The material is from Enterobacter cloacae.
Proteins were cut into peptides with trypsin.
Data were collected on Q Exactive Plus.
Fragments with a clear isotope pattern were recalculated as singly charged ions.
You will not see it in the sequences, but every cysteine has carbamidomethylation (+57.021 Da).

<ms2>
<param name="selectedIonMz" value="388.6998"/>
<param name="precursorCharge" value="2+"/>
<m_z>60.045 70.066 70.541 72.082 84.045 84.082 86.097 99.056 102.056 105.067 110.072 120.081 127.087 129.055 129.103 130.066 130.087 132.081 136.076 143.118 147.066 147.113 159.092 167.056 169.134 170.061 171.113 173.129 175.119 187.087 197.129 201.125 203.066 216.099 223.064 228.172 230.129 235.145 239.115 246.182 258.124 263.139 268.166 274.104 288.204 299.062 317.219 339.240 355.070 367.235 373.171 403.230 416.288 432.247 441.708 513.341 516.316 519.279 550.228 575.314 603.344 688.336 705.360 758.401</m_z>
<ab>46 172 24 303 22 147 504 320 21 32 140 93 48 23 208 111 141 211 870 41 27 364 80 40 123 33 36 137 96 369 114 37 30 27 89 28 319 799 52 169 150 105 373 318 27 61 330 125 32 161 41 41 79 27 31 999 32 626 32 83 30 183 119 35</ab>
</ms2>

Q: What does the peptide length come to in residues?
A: Its length is 7 residues.

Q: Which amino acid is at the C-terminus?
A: K, lysine.

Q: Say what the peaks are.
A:
147.113 y1
246.182 y2
317.219 y3
432.247 y4
519.279 y5
705.360 y6
258.124 b2
129.103 y1-H2O
130.087 y1-NH3
228.172 y2-H2O
688.336 y6-NH3
230.129 a2
274.104 SDA internal
373.171 SDAV internal
60.045 immonium S
72.082 immonium V
84.082 immonium K-NH3
159.092 immonium W

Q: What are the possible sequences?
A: AWSDAVK
Certainty: 0.99

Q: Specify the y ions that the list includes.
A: y1, y2, y3, y4, y5 and y6.

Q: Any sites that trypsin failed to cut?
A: None were missed.

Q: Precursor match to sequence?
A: Theoretical m/z 388.7005; mass error -1.8 ppm.

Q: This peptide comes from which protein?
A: Quinol monooxygenase (TUM16652_13100, A0ABD0BN09), residues 83 to 89; the same sequence is also encoded elsewhere (other genes: 9).